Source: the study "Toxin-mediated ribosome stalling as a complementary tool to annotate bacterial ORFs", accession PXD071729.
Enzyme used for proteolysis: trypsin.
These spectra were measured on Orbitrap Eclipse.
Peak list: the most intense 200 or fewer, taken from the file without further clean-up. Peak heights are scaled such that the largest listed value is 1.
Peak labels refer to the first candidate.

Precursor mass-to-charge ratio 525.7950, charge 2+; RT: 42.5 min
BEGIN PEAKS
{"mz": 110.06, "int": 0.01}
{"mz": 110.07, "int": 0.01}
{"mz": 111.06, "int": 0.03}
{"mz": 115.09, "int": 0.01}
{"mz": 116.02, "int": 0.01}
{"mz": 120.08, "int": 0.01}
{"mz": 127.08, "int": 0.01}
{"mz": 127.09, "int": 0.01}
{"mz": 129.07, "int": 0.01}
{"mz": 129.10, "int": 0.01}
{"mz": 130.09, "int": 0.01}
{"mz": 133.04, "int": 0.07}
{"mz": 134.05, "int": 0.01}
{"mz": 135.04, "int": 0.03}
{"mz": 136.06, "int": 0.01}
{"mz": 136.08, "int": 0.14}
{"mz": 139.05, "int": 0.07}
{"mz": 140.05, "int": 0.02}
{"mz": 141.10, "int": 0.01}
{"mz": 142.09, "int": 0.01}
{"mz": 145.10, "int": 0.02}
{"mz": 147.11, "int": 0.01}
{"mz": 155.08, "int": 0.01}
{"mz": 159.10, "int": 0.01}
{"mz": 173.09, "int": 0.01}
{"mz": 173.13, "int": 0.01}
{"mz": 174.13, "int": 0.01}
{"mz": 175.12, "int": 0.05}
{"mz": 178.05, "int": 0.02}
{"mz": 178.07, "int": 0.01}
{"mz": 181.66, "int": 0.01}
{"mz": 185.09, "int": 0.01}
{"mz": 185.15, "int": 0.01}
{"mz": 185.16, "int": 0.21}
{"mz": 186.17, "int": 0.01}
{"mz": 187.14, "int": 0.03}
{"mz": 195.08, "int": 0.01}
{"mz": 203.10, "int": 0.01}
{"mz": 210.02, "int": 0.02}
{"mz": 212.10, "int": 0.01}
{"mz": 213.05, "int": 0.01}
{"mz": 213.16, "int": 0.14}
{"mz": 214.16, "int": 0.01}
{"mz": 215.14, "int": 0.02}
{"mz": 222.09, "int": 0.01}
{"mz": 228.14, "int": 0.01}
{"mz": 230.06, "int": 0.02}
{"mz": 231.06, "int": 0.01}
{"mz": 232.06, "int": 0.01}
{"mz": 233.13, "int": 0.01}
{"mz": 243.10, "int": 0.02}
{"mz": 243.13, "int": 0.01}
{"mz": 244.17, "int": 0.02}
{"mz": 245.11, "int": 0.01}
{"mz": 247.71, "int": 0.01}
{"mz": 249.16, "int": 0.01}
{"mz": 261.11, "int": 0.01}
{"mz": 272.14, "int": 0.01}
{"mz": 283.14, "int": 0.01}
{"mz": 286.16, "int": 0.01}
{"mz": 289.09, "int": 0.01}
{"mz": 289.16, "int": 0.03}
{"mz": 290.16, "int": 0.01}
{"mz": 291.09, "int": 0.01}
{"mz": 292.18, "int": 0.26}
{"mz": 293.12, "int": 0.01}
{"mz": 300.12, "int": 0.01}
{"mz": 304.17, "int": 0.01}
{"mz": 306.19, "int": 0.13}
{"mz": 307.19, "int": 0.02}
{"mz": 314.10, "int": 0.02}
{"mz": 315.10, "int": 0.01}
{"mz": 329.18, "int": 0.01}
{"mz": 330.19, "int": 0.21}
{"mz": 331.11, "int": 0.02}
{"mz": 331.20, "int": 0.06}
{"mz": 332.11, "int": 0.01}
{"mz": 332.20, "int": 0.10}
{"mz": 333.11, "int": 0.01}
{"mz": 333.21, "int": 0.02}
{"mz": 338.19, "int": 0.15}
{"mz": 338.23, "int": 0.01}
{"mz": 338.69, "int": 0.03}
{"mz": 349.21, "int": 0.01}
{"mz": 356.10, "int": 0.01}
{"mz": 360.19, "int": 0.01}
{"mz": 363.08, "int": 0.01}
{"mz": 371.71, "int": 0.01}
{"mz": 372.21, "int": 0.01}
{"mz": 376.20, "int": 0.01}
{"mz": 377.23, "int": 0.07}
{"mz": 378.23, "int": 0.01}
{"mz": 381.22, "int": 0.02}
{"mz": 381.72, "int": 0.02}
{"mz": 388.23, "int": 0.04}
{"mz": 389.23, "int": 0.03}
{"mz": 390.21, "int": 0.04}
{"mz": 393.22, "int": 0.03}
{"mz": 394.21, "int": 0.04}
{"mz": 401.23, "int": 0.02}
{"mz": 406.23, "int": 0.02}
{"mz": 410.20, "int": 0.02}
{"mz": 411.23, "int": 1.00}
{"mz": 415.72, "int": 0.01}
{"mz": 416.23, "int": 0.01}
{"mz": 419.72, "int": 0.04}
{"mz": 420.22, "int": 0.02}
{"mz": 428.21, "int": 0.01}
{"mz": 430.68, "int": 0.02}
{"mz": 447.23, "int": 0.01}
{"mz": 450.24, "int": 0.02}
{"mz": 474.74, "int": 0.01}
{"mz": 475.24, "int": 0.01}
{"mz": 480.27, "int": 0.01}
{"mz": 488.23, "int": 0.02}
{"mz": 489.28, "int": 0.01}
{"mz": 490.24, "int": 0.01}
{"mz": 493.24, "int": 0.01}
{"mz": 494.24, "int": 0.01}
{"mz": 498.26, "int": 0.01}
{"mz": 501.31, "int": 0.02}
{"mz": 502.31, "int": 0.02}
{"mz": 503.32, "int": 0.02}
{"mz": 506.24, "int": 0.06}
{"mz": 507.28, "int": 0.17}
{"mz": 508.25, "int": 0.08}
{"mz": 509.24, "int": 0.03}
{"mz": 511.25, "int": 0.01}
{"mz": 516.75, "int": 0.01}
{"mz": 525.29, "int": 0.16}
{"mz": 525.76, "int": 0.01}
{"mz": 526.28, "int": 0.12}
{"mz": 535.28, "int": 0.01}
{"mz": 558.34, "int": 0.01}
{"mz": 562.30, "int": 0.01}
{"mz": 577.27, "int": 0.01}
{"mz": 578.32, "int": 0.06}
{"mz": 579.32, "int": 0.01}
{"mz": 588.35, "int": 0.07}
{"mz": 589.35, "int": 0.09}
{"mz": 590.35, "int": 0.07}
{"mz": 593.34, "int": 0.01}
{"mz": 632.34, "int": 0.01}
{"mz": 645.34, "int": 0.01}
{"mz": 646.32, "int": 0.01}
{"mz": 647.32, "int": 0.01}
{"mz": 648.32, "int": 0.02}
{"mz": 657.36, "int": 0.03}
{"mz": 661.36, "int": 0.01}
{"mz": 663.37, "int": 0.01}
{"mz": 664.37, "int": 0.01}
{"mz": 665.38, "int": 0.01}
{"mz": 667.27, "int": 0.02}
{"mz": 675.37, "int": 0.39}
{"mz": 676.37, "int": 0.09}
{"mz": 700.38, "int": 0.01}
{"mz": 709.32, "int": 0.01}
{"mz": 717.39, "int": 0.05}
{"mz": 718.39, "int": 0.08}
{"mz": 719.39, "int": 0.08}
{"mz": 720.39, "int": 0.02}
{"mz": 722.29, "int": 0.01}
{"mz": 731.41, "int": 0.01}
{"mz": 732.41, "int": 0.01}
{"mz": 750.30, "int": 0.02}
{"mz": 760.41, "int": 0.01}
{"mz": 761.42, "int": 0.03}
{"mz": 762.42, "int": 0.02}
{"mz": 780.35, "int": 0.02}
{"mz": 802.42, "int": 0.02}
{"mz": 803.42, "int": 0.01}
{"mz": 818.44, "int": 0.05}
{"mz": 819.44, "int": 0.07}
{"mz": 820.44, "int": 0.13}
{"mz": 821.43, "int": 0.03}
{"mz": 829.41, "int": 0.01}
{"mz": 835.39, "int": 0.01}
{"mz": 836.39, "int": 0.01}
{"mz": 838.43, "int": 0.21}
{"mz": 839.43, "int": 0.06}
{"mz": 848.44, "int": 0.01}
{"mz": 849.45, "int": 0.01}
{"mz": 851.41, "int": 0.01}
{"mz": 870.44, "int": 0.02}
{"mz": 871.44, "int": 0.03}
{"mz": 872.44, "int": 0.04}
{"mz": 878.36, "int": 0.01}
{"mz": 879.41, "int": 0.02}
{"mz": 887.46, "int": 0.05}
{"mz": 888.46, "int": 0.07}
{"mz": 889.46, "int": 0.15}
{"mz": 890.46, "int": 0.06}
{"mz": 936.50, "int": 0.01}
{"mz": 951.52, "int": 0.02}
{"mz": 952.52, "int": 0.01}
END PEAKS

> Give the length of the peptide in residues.
Peptide length = 10 residues.

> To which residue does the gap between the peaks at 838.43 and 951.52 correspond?
The gap comes to 113.09. The residue that fits is leucine or isoleucine (L/I), residue mass 113.08.

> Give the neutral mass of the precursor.
1049.575 Da, from (m/z − 1.00728) × 2.

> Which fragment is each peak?
129.10 -> y_1-H2O, 130.09 -> y_1-NH3, 136.08 -> imm Y, 147.11 -> y_1, 185.16 -> a_2, 186.17 -> a_2+i, 213.16 -> b_2, 329.18 -> y_7-H2O^2, 331.20 -> y_3-H2O, 338.19 -> y_7^2, 338.69 -> y_7^2+i, 349.21 -> y_3, 406.23 -> y_4, 419.72 -> y_8^2, 420.22 -> y_8^2+i, 428.21 -> int PATGT, 578.32 -> y_6, 579.32 -> y_6+i, 657.36 -> y_7-H2O, 675.37 -> y_7, 676.37 -> y_7+i, 838.43 -> y_8, 839.43 -> y_8+i, 951.52 -> y_9, 952.52 -> y_9+i

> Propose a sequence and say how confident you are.
VLYPATGTTK (confidence 0.99)